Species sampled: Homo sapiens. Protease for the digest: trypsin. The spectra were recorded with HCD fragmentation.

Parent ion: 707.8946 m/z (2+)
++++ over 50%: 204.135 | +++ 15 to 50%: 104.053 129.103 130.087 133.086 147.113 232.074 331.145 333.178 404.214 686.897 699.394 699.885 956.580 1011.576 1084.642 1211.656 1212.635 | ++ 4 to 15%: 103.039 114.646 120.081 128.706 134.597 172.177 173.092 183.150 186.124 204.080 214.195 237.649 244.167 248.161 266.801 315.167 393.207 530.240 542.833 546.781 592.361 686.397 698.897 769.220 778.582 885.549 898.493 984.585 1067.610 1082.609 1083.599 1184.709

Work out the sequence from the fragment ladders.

Neutral precursor mass: 1413.775 Da, from m/z 707.8946 at charge 2+.

y series read C-terminus first; origin at water plus a proton (19.018):
y1 147.113: +128.095 = K
y2 204.135: +57.022 = G
y3 333.178: +129.043 = E
y4 404.214: +71.036 = A
y ion 885.549: +481.335 = a gap, left open
y ion 956.580: +71.031 = A
y ion 1084.642: +128.062 = Q
Mass difference, last y ion to MH+: 330.14 = a gap, left open

b ladder (N-terminus first), start = proton (1.007):
b2 232.074: +231.067 = maybe A + C(+57.02); order not shown
b3 331.145: +99.071 = V
b5 530.240: +199.095 = maybe A + Q; order not shown
b ion 898.493: +368.253 = a gap, left open
b ion 1011.576: +113.083 = L/I
b ion 1082.609: +71.033 = A
b ion 1211.656: +129.047 = E
MH+ minus water minus the last b ion: 185.12 = maybe G + K; order not shown

Together the steps give [gap 231.067]VQA[gap 368.253]LAEGK, with each open stretch written as its mass. L = Leu or Ile.

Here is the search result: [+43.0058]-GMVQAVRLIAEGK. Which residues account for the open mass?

The gap of 231.067 is [+43.0058]-GM, calculated 231.068.
The gap of 368.253 is VRL, calculated 368.254.
The whole peptide comes to 1413.776 Da, against 1413.775 measured.

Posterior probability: 99%
Peaks accounted for: {"147.11": "y1", "204.14": "y2", "333.18": "y3", "404.21": "y4", "885.55": "y8", "956.58": "y9", "1084.64": "y10", "542.83": "y10(2+)", "592.36": "y11(2+)", "232.07": "b2", "331.15": "b3", "530.24": "b5", "393.21": "b7(2+)", "898.49": "b8", "1011.58": "b9", "1082.61": "b10", "1211.66": "b11", "129.10": "y1-H2O", "130.09": "y1-NH3", "186.12": "y2-H2O", "315.17": "y3-H2O", "1067.61": "y10-NH3", "204.08": "a2", "698.90": "parent-H2O(2+)", "699.39": "parent-NH3(2+)", "104.05": "immonium M"}